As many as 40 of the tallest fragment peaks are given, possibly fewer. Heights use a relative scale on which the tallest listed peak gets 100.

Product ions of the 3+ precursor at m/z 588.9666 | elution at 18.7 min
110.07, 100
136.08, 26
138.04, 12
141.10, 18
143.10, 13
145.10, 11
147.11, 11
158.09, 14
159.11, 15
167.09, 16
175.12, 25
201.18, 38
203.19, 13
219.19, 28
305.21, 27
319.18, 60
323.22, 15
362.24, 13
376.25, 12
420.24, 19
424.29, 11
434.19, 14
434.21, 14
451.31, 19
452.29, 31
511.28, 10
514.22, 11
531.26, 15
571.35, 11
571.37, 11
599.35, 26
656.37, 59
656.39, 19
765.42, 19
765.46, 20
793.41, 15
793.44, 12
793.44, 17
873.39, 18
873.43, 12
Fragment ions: {"175.12": "y1", "319.18": "y3", "434.21": "y4", "531.26": "y5", "873.39": "y8", "452.29": "b1", "599.35": "b2", "656.37": "b3", "793.44": "b4", "511.28": "b6(2+)", "158.09": "y1-17", "514.22": "y5-17", "424.29": "a1", "571.35": "a2", "110.07": "imm H", "305.21": "tag ion"}
Peptide call: (itraq8)-FFGHVEVNPN(deam)GSR
Posterior probability: 98%
PTMs: an iTRAQ 8-plex tag on the N-terminus and deamidation on N10
Formula: C72[13C]7H117N22[15N]O23
Mass error: -6.7 ppm
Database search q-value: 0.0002
Neutral mass: 1763.878 Da
Order not shown by the fragments: V7-N8, G11-S12

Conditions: Sample organism: Arachis hypogaea. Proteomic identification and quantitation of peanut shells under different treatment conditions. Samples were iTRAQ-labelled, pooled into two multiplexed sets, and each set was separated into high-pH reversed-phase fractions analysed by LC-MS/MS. Recorded for this sample: run type: fraction series; material: shell; extract: high-pH reversed-phase peptide fraction; itraq channels: mixed treatment conditions. enzyme=trypsin. Instrument: TripleTOF 5600.